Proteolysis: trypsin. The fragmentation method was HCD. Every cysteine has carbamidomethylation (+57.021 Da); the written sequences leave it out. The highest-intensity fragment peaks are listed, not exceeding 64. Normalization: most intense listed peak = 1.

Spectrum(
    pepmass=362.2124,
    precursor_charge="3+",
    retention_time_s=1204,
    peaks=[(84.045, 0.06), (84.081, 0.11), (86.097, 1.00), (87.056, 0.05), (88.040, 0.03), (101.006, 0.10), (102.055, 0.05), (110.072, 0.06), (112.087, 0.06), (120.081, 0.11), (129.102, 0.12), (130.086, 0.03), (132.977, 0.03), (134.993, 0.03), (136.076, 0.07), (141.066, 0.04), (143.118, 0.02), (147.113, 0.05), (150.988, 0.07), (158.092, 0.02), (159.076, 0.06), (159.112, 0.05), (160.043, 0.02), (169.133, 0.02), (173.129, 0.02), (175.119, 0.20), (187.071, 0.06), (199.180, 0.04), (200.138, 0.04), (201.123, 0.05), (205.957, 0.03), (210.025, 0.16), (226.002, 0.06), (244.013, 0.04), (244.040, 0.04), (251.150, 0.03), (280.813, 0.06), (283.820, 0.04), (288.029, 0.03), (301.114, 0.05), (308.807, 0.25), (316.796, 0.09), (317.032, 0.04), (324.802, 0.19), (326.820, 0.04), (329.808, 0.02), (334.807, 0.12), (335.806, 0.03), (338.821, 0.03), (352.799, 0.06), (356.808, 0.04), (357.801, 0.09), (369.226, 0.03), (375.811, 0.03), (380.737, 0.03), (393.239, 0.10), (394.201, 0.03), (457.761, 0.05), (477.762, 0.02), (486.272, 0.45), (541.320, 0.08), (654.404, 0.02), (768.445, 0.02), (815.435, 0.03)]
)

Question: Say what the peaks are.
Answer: 175.119 y1+ +R | 393.239 y6++ | 457.761 y7++ +E | 486.272 y8++ +G | 158.092 y1-NH3+ | 541.320 y4-NH3+ | 654.404 y5-NH3+ | 768.445 y6-NH3+ | 477.762 y8-NH3++ | 143.118 a2+ | 301.114 internal-GEN | 84.045 imm(E-H2O) | 86.097 imm(L/I) | 87.056 imm(N) | 102.055 imm(E) | 112.087 imm(R-NH3)

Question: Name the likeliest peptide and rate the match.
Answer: IGENINIRR
Probability: 99%

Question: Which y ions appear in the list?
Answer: y1, y6, y7 and y8.

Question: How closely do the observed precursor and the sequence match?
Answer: That is an error of +0.4 ppm, since the calculated m/z is 362.2122.